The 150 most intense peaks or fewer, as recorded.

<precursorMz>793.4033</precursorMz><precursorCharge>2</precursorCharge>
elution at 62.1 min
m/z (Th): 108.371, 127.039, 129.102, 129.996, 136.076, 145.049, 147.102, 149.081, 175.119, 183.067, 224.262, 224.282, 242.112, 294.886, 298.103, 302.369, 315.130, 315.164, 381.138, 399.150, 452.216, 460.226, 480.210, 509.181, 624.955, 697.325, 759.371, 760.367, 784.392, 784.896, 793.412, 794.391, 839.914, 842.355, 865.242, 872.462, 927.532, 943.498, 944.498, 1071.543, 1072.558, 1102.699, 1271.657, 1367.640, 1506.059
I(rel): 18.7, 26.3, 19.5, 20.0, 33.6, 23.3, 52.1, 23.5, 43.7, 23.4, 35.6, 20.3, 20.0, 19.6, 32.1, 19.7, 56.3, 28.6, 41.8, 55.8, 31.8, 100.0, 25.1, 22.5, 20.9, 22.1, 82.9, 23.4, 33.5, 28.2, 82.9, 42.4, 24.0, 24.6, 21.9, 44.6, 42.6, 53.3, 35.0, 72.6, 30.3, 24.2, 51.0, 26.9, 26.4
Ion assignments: y1 175.119; y4 460.226; y7 759.371; y8 872.462; y9 943.498; y10 1071.543; y12 1271.657; b3 315.130; b3-NH3 298.103; b4-NH3 399.150; b7-NH3 697.325; p-H2O^2 784.392; p-H2O^2 isotope 784.896; y9 isotope 944.498
ID: QGETVQALALDGNNR
Confidence: confident
Alternatives: n/a
Modified residues: none; Elemental formula: C64H108N22O25; Calculated monoisotopic mass: 1584.7856 Da; Matched intensity: 44%; Source protein: EF-hand domain-containing protein (CHLRE_07g313850v5, A0A2K3DIJ7); Taxon: Chlamydomonas reinhardtii

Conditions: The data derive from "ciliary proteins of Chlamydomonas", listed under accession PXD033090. Organism of origin: Chlamydomonas reinhardtii. The study asks how different transition zone proteins control the protein composition of cilia in Chlamydomonas reinhardtii. Cilia were isolated from wild type and three transition zone mutants (tctn1, cep290, nphp4) and profiled by label-free proteomics. The sample: strain: 21gr (CC-1690, mt+); genotype: wild type; material: cilia. The protease used was trypsin. The instrument was Q Exactive HF, and the fragmentation method was HCD.